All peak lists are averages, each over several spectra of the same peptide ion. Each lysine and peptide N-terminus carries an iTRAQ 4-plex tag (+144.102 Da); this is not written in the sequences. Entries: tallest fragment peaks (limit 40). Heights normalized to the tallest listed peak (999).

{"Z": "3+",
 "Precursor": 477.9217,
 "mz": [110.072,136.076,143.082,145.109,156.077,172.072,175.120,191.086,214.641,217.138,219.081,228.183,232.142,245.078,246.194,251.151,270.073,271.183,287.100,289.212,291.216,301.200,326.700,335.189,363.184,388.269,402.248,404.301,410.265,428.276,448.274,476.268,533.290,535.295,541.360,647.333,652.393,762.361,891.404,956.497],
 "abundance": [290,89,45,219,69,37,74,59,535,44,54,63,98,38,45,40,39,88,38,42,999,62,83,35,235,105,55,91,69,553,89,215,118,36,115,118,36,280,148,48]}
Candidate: SMIGNDELHK
Certainty: very strong
Runners-up: none close
Explained intensity: 83%
Species: Plasmodium falciparum
Residues the ladder does not order: none
Fragment ions: {"110.072": "Imm-H", "145.109": "intact tag", "172.072": "internal GN", "214.641": "y2²⁺", "232.142": "b1", "245.078": "internal DE", "251.151": "internal LH", "271.183": "y3²⁺", "287.100": "internal GND", "291.216": "y1", "326.700": "y4-H2O²⁺", "335.189": "a2", "363.184": "b2", "410.265": "y2-H2O", "428.276": "y2", "448.274": "a3", "476.268": "b3", "533.290": "b4", "535.295": "y8²⁺", "541.360": "y3", "647.333": "b5", "652.393": "y4-H2O", "762.361": "b6", "891.404": "b7", "956.497": "y7"}

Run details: Source organism: Plasmodium falciparum. Fragmentation by HCD.